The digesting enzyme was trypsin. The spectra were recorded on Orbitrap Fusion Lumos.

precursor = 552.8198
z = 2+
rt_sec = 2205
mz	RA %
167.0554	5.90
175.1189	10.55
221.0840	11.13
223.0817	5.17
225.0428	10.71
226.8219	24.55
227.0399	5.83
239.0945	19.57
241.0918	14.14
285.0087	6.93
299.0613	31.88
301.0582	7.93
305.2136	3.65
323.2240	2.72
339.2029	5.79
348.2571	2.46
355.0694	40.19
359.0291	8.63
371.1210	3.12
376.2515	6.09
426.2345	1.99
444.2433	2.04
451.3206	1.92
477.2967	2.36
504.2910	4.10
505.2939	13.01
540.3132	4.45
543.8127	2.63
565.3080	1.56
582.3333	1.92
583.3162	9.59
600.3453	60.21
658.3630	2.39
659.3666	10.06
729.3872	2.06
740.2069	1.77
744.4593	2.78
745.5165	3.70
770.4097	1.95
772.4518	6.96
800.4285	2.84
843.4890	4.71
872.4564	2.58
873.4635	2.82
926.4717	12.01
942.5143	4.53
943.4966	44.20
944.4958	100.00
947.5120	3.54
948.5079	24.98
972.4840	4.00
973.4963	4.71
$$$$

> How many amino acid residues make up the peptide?
8 residues long.

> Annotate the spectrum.
y_1 = 175.1189; y_6 = 600.3453; y_7 = 729.3872; b_1 = 376.2515; b_2 = 505.2939; b_4 = 659.3666; b_5 = 772.4518; b_6 = 843.4890; y_6-H2O = 582.3333; y_6-NH3 = 583.3162; a_1 = 348.2571; a_2 = 477.2967; a_5 = 744.4593; p-H2O²⁺ = 543.8127; internal PGLA = 339.2029; internal PGLAS = 426.2345; intact tag = 305.2136

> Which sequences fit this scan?
- (tmtpro)-AEPGLASR: almost certain, 99%

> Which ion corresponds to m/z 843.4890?
m/z 843.4890 is labelled b_6, which refers to the first 6 residues (AEPGLA), charge 1+.

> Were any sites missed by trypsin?
None were missed.